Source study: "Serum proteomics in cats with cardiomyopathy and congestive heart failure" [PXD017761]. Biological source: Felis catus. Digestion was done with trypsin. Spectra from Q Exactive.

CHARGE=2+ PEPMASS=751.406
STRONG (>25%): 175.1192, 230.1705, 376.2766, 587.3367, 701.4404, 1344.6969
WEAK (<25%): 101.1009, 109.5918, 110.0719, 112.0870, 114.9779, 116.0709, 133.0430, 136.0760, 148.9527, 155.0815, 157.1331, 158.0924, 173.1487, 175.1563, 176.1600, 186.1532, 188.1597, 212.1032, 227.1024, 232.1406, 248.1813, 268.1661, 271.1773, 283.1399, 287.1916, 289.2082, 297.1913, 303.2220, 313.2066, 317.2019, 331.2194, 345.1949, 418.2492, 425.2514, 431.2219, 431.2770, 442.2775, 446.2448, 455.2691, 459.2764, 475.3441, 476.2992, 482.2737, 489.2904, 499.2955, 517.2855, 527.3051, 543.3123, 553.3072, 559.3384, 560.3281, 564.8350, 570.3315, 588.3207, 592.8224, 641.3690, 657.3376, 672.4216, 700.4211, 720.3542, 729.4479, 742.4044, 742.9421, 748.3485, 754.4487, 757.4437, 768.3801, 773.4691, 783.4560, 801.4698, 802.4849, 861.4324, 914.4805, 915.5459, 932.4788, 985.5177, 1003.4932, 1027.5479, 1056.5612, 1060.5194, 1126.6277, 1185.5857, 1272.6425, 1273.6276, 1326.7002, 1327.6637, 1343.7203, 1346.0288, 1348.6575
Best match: (+229.16)-SEAAC(+57.02)LAAGPGIR, probability 0.99
PTMs: a TMT 6/10/11-plex tag on the N-terminus and carbamidomethylation on C5
Monoisotopic mass: 1500.7922 Da
Bonds covered: 10 of 12
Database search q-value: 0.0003
Protein: Attractin (ATRN, A0ABI7Y719)
Precursor neutral mass: 1500.797 Da
Peaks accounted for: 112.0870: R-NH3 immonium, 133.0430: C(cam) immonium, 158.0924: y1-NH3, 175.1192: y1, 212.1032: internal GPG, 230.1705: cleaved tag, 268.1661: internal PGI, 271.1773: y2-NH3, 283.1399: internal AGPG, 289.2082: a1, 317.2019: b1, 418.2492: a2, 425.2514: y4-NH3, 442.2775: y4, 446.2448: b2, 482.2737: y5-NH3, 489.2904: a3, 499.2955: y5, 517.2855: b3, 553.3072: y6-NH3, 570.3315: y6, 588.3207: b4, 641.3690: y7, 720.3542: a5, 742.4044: prec-H2O²⁺, 748.3485: b5, 754.4487: y8, 861.4324: b6, 914.4805: y9, 932.4788: b7, 985.5177: y10, 1003.4932: b8, 1056.5612: y11, 1060.5194: b9, 1185.5857: y12, 1327.6637: b12
Likely co-fragmented peptide: (+229.16)-TQQLTPEVK(+229.16) (2+), giving 376.2766: y1, 459.2764: b2, 475.3441: y2, 587.3367: b3, 700.4211: b4, 701.4404: y4, 802.4849: y5, 1126.6277: b8